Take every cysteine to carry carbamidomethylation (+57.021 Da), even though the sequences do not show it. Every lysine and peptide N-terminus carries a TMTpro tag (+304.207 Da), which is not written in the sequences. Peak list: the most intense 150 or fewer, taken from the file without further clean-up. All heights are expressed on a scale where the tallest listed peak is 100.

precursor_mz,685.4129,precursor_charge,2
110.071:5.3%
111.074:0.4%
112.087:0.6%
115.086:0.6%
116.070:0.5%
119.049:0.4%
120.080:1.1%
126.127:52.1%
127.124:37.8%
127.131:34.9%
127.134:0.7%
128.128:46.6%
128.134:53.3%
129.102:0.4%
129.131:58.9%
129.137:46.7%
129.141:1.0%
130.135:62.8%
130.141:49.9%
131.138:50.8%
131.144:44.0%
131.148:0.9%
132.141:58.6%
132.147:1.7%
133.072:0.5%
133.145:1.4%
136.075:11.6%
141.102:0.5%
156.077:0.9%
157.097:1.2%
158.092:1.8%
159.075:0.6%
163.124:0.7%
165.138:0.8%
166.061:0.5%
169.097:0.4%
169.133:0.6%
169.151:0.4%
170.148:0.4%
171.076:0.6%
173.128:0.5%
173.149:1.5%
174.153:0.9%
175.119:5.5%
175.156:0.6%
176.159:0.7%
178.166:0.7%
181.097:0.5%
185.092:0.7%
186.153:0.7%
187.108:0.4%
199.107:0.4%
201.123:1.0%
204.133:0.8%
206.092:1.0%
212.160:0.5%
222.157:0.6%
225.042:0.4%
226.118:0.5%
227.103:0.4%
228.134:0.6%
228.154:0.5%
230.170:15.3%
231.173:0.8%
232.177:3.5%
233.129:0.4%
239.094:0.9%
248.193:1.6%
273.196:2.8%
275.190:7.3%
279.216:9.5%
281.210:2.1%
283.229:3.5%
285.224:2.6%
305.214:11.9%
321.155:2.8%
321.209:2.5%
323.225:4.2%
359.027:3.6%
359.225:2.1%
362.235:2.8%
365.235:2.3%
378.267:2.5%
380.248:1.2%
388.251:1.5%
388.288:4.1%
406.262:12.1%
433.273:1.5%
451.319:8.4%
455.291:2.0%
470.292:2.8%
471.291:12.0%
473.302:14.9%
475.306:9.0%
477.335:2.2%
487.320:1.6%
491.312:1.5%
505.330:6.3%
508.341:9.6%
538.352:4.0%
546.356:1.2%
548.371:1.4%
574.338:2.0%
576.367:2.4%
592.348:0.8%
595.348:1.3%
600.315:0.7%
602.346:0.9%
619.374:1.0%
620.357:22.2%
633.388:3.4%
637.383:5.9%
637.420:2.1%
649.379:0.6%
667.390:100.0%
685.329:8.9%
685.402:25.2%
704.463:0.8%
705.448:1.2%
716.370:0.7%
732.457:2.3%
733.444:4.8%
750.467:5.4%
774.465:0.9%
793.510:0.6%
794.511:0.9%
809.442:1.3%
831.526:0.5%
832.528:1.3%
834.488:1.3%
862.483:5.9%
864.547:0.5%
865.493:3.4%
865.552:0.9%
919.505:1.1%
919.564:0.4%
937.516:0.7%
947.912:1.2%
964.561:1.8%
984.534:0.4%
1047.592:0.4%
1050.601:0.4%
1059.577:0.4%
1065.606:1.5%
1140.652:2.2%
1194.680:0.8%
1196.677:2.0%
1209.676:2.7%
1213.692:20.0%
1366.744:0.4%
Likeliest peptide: TVDIEGK, probability 0.99
Modifications: only the fixed ones
Intensity explained: 66%
Residues the ladder does not order: none
Interpreted peaks: 451.319 = y1 | 508.341 = y2 | 637.383 = y3 | 750.467 = y4 | 865.493 = y5 | 964.561 = y6 | 406.262 = b1 | 505.330 = b2 | 620.357 = b3 | 733.444 = b4 | 862.483 = b5 | 919.505 = b6 | 491.312 = y2-NH3 | 619.374 = y3-H2O | 732.457 = y4-H2O | 487.320 = b2-H2O | 602.346 = b3-H2O | 378.267 = a1 | 477.335 = a2 | 705.448 = a4 | 834.488 = a5 | 305.214 = cleaved tag | 126.127 = reporter | 127.124 = reporter | 127.131 = reporter | 127.134 = reporter | 128.128 = reporter | 128.134 = reporter | 129.131 = reporter | 129.137 = reporter | 129.141 = reporter | 130.135 = reporter | 130.141 = reporter | 131.138 = reporter | 131.144 = reporter | 131.148 = reporter | 132.141 = reporter | 132.147 = reporter | 133.145 = reporter

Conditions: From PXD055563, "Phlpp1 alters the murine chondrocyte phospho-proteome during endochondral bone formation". Source species: Mus musculus. Sample details: material: chondrocytes; extract: total protein (unenriched); fraction: 01. Digestion: trypsin. Spectra were acquired on Orbitrap Fusion Lumos.